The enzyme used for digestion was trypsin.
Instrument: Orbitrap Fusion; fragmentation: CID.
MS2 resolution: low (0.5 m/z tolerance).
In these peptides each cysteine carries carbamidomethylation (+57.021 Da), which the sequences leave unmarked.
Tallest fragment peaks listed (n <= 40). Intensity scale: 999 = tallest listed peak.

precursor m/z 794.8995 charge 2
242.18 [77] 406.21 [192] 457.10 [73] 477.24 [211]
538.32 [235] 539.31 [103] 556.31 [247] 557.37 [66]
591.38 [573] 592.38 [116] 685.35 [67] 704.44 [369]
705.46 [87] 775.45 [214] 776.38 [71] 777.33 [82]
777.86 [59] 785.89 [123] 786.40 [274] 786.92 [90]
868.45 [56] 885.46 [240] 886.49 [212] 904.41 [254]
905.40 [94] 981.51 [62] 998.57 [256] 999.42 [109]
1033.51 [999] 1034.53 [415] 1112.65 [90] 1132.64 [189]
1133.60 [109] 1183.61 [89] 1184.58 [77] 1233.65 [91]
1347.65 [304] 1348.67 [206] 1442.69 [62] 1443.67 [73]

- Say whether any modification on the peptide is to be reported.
  Modifications to report: none.

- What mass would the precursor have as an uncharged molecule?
  1587.784 Da. Working: subtract the proton mass 1.00728 from the m/z, then multiply by 2.

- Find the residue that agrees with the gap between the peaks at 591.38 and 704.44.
  The gap amounts to 113.06; the matching residue is leucine or isoleucine (L/I) at residue mass 113.08.

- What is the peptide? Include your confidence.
  IQNTVEEAINACVK
Confidence: very high

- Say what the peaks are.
  242.18 = b2; 406.21 = y3; 457.10 = b4; 477.24 = y4; 538.32 = b5-H2O; 556.31 = b5; 557.37 = b5 isotope; 591.38 = y5; 592.38 = y5 isotope; 685.35 = b6; 704.44 = y6; 705.46 = y6 isotope; 775.45 = y7; 776.38 = y7 isotope; 785.89 = prec-H2O++; 868.45 = b8-NH3; 885.46 = b8; 904.41 = y8; 905.40 = y8 isotope; 981.51 = b9-NH3; 998.57 = b9; 999.42 = b9 isotope; 1033.51 = y9; 1034.53 = y9 isotope; 1112.65 = b10; 1132.64 = y10; 1133.60 = y10 isotope; 1183.61 = b11; 1184.58 = b11 isotope; 1233.65 = y11; 1347.65 = y12; 1348.67 = y12 isotope; 1442.69 = b13

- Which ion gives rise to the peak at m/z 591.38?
  m/z 591.38, ion y5, the last 5 residues (NACVK), charge 1+.